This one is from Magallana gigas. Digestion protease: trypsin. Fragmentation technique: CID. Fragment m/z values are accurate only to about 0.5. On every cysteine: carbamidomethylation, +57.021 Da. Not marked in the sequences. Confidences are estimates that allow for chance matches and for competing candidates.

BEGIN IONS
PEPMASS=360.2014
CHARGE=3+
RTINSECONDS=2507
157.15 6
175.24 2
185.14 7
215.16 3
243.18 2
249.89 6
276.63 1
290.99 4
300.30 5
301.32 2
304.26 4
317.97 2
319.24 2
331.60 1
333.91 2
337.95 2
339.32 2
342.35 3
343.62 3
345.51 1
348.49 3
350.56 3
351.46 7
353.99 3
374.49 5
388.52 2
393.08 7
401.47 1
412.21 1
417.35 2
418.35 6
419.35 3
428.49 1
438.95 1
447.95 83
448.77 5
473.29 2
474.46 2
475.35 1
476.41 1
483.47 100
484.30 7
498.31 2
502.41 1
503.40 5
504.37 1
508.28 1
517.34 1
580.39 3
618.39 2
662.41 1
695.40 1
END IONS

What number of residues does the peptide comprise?
It has 9 residues.

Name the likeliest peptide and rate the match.
IAAKDYIER
Assignment confidence: confident

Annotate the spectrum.
y2 304.26, y4 580.39, y4²⁺ 290.99, y5²⁺ 348.49, y7²⁺ 447.95, y8²⁺ 483.47, b2 185.14

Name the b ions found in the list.
b2.

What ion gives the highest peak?
The ion y8²⁺ gives the peak at m/z 483.47; it corresponds to the last 8 residues (AAKDYIER), charge 2+.